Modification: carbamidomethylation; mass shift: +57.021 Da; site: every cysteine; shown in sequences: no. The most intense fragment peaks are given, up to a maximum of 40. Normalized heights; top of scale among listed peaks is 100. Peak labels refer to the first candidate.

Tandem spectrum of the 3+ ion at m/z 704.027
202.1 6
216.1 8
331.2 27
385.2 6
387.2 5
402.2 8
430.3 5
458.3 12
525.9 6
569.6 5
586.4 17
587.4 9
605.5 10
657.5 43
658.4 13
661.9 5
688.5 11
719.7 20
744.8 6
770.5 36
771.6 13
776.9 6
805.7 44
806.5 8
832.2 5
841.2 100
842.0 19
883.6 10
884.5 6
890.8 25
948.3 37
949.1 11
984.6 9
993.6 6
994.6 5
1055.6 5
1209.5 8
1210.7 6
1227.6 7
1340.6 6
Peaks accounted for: y3 387.2; y4 458.3; y5 586.4; y6 657.5; y7 770.5; y8 883.6; y9 984.6; y10 1055.6; y15^2 776.9; y16^2 805.7; y17^2 841.2; y18^2 890.8; y19^2 948.3; b2 216.1; b3 331.2; b4 430.3; b13 1227.6; b14 1340.6; y17-H2O^2 832.2; b13-H2O 1209.5; b13-H2O^2 605.5; b14-H2O^2 661.9; a4 402.2; y6 13C 658.4; y7 13C 771.6; y8 13C 884.5; b13-H2O 13C 1210.7
Best hit: TNDVAGDGTTTATLLAQAIVR plus a sodium ion in place of a proton (+21.982 Da), site not determined
Reliability: strong, 90%
Observed mass: 2109.059 Da

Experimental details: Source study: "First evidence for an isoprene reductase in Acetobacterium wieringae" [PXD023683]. The sample: organism: enrichment culture (Acetobacterium wieringae and Comamonas sp.); material: cells; medium: H2/bicarbonate minimal medium; treatment: isoprene; time: 10 days. Proteins were subjected to digestion with trypsin. Measured on Orbitrap Fusion Lumos (HCD). Low-resolution MS/MS; allow 0.5 m/z on fragment masses.